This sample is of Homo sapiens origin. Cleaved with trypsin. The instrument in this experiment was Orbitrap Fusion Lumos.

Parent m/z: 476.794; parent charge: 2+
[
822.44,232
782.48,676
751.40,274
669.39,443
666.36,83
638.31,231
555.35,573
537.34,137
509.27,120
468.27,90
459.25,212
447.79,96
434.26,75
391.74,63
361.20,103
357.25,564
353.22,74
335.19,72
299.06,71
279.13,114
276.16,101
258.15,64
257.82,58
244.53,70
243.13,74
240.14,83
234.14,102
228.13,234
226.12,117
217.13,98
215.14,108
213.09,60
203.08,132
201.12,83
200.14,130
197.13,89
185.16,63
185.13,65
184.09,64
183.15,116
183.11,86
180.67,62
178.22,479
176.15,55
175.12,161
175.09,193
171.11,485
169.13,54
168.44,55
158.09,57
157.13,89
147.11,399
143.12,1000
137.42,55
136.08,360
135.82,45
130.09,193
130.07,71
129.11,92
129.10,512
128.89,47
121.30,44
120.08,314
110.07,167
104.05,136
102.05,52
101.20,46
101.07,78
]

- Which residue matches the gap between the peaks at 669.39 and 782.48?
  Gap: 113.09 | Match: leucine or isoleucine (L/I) | Residue mass: 113.08

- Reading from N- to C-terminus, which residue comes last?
  The residue is lysine (K).

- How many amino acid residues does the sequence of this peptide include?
  Its length is 9 residues.

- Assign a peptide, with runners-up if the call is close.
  {"AVLNPTPIK": "confident"}

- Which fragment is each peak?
  y1-H2O: 129.10
y1-NH3: 130.09
a2: 143.12
y1: 147.11
b2: 171.11
y3: 357.25
y7 2+: 391.74
y5-H2O: 537.34
y5: 555.35
y6: 669.39
y7: 782.48
Probable co-eluting peptide: MAIESAGFK (2+), giving b2 203.08, y5 509.27, y6 638.31, y7 751.40, y8 822.44